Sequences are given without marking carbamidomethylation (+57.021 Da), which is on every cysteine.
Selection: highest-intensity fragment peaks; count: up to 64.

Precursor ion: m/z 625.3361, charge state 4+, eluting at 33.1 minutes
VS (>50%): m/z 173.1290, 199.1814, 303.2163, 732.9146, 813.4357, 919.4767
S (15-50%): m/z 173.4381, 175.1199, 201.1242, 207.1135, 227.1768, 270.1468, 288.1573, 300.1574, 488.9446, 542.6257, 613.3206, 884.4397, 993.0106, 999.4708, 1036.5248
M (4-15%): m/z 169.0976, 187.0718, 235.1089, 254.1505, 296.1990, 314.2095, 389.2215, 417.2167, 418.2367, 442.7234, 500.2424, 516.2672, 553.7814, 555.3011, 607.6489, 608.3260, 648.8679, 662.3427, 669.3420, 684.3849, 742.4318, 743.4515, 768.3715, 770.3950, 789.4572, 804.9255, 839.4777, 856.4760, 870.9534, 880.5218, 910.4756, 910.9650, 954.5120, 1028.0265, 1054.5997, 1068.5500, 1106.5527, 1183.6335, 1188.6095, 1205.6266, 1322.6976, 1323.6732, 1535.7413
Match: LLSLSFPDFRPLIN[Deamidated]NTNHDKR
Probability correct: 0.98
Lower-ranked matches: nothing close
Modifications: deamidation on N14; Calculated monoisotopic mass: 2497.3078 Da; Precursor error: +3.0 ppm; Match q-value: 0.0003; Neutral mass: 2497.315 Da; Residues whose order the peaks leave open: F9-R10, H18-D19
What each peak is: [(173.13, "int LS-CO"), (175.12, "y1"), (199.18, "a2"), (201.12, "int LS"), (207.11, "int SF-CO"), (227.18, "b2"), (235.11, "int SF"), (270.15, "int SLS-H2O"), (288.16, "int SLS"), (296.20, "b3-H2O"), (303.22, "y2"), (314.21, "b3"), (442.72, "y7(2+)"), (500.24, "y8(2+)"), (542.63, "y13(3+)"), (555.30, "y4"), (613.32, "y10(2+)"), (662.34, "y16(3+)"), (669.34, "y5"), (770.40, "y6"), (804.93, "y13-NH3(2+)"), (813.44, "y13(2+)"), (870.95, "y14(2+)"), (884.44, "y7"), (910.48, "y15-H2O(2+)"), (910.97, "y15-NH3(2+)"), (919.48, "y15(2+)"), (993.01, "y16(2+)"), (999.47, "y8"), (1036.52, "y17(2+)"), (1322.70, "y11")]

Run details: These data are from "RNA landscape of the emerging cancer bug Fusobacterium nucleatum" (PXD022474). Sample organism: Fusobacterium nucleatum subsp. nucleatum ATCC 23726. Digestion: trypsin. Fragmentation was carried out by HCD, with Orbitrap Fusion as the instrument.